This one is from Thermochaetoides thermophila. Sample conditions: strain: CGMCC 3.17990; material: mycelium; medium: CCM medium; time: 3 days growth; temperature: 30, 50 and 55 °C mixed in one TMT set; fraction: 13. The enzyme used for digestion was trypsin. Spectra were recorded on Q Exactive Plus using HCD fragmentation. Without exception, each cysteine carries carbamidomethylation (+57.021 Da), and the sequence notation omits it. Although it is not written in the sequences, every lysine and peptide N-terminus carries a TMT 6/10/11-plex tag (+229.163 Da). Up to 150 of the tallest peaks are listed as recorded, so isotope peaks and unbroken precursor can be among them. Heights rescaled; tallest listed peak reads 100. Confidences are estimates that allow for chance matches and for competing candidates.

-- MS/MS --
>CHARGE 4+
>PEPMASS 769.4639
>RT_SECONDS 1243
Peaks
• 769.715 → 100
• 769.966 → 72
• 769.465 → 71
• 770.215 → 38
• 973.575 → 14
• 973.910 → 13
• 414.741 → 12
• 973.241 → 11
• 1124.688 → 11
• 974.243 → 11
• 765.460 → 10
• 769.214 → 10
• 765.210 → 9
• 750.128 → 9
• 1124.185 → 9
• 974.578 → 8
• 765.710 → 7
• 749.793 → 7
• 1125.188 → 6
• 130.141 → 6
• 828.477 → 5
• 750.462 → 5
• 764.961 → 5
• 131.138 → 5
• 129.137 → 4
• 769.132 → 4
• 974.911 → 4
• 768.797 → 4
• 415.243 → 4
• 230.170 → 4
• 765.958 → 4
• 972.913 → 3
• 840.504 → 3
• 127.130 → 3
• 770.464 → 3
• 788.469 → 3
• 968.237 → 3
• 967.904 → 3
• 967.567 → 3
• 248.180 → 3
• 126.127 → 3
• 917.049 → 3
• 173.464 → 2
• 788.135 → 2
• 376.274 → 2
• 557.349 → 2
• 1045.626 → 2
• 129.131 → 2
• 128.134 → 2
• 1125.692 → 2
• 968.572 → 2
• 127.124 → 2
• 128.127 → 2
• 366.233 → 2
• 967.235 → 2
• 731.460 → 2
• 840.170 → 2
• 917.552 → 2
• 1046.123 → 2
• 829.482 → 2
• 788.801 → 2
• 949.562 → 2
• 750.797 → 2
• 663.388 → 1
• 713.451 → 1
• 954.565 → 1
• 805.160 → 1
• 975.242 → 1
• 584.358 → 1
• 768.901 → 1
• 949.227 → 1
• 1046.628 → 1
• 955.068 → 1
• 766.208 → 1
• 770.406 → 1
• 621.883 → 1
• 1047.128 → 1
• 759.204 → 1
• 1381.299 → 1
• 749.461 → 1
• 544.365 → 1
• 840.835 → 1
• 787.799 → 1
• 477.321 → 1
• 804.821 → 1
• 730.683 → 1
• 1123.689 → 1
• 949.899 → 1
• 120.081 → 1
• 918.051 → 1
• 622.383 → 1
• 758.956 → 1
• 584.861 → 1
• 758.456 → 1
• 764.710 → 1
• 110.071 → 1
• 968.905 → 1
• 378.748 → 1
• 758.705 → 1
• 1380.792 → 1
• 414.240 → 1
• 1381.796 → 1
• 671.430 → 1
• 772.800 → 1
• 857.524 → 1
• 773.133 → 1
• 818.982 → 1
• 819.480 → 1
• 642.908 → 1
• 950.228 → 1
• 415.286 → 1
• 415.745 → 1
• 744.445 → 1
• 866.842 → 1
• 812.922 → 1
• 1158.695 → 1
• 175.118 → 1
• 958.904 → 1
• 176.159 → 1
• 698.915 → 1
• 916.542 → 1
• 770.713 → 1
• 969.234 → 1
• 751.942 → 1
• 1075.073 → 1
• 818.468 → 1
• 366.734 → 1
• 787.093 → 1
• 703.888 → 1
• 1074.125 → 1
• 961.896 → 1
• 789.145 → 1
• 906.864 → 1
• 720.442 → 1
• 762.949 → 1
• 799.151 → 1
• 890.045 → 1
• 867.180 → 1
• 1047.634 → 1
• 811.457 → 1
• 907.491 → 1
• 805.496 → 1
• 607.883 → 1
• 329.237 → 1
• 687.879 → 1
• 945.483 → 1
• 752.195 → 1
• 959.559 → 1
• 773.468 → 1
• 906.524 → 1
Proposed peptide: VIDRN[Deamidated]GKPVIQVEFKGETK
Probability correct: 0.99
Elemental formula: C128[13C]16H240N30[15N]4O38 | Monoisotopic mass: 3073.8311 Da | Share of listed intensity explained: 74% | Cleavages seen: 12 of 18 | Species: Chaetomium thermophilum | Measured neutral mass: 3073.826 Da | Residues the ladder does not order: I2-D3, G6-K7, P8-V9, I10-Q11, F14-K15, G16-E17
Identified fragments:
y1+	376.274
y2+	477.321
y4+	663.388
y6++	584.358
y10++	818.982
y12++	917.049
y14++	1124.185
y14+++	749.793
y15+++	788.135
y16+++	840.170
b1+	329.237
b3+	557.349
b4+	713.451
b5+	828.477
b5++	414.741
b7++	621.883
b11++	840.504
b12++	890.045
b13++	954.565
b15+++	804.821
b17+++	866.842
b5-NH3+	811.457
precursor-H2O++++	764.961
precursor-NH3++++	765.210
precursor++++	769.465
GK internal	415.286
immonium F	120.081
cleaved tag	230.170
tag reporter	126.127
tag reporter	127.124
tag reporter	127.130
tag reporter	128.127
tag reporter	128.134
tag reporter	129.131
tag reporter	129.137
tag reporter	130.141
tag reporter	131.138
b5++ 13C	415.243
b5++ 13C2	415.745
y6++ 13C	584.861
b7++ 13C	622.383
y14+++ 13C	750.128
y14+++ 13C2	750.462
y14+++ 13C3	750.797
precursor-NH3++++ 13C	765.460
precursor-NH3++++ 13C2	765.710
precursor-NH3++++ 13C3	765.958
precursor++++ 13C	769.715
precursor++++ 13C2	769.966
precursor++++ 13C3	770.215
y15+++ 13C	788.469
y15+++ 13C2	788.801
b15+++ 13C	805.160
b15+++ 13C2	805.496
y10++ 13C	819.480
b5+ 13C	829.482
b17+++ 13C	867.180
y12++ 13C	917.552
y12++ 13C2	918.051
b13++ 13C	955.068
y14++ 13C	1124.688
y14++ 13C2	1125.188
y14++ 13C3	1125.692